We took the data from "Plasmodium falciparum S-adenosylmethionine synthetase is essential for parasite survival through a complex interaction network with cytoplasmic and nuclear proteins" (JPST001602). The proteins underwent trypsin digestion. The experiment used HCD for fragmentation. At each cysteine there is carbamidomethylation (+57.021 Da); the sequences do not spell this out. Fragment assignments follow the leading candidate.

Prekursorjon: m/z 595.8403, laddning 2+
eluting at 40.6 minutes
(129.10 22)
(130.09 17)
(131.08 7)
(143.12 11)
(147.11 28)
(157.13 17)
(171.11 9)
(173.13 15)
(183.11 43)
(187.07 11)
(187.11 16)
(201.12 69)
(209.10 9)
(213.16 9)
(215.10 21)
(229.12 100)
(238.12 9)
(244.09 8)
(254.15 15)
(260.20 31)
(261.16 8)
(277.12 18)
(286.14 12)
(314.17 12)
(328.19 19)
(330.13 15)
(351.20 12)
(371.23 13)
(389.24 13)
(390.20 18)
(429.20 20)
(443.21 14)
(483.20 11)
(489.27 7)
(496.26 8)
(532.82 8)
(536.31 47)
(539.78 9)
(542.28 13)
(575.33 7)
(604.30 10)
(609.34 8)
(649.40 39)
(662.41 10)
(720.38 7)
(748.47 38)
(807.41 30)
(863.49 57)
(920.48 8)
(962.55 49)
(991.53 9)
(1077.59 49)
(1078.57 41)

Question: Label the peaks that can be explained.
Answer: {"b2": 229.12, "a2": 201.12, "y7": 863.49, "y8": 962.55, "y9": 1077.59, "y4": 536.31, "y5": 649.40, "y6": 748.47, "y2": 260.20, "y1": 147.11, "y1-H2O": 129.10, "internal-DV": 215.10, "internal-DVDV": 429.20, "b3": 328.19, "internal-IFE": 390.20, "internal-FE": 277.12, "y1-NH3": 130.09, "internal-DV-CO": 187.11, "internal-DVD": 330.13, "b4": 443.21, "y3": 389.24, "y3-H2O": 371.23, "b5": 542.28, "internal-VDV": 314.17, "internal-VI": 213.16, "internal-IF": 261.16, "internal-VIFE": 489.27}

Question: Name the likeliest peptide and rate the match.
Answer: IDVDVIFEIK (very high, 99%)

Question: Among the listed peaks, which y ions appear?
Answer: y1, y2, y3, y4, y5, y6, y7, y8 and y9.

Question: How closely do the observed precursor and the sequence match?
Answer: The theoretical value, m/z 595.8370, yields a relative error of +5.5 ppm.

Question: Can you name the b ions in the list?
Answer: b2, b3, b4 and b5.

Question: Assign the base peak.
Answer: The annotation at m/z 229.12 is b2, which stands for the first 2 residues (ID), charge 1+.